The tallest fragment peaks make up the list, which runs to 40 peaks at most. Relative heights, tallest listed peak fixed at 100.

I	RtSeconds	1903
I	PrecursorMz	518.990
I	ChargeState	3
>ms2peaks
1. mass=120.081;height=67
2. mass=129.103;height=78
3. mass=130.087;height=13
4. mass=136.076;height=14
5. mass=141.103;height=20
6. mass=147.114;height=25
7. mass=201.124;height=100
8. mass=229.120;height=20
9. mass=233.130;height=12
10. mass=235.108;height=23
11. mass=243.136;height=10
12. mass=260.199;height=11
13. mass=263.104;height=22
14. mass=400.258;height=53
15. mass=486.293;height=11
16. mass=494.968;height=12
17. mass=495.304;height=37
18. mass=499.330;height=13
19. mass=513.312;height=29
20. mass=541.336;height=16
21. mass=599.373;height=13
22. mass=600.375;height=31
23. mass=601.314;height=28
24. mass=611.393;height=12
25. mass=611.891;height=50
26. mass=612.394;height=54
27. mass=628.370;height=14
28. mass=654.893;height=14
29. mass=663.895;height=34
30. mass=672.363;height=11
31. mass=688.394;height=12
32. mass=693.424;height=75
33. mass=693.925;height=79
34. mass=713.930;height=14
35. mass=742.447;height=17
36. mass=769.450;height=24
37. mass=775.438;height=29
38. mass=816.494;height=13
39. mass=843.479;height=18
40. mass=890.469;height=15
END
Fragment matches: no ion series assigned
First choice: unidentified
Measured neutral mass: 1553.948 Da

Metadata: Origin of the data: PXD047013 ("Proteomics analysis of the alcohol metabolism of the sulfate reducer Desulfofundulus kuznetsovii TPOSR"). Organism of origin: Desulfofundulus sp. TPOSR. Sample conditions: strain: TPOSR (DSM 110707); genome: GCF_011393055.1; material: cells; treatment: lactate (20 mM) as electron donor; time: mid-exponential phase. The protease here was trypsin. The spectra come from Orbitrap Exploris 480, and fragmentation was by HCD.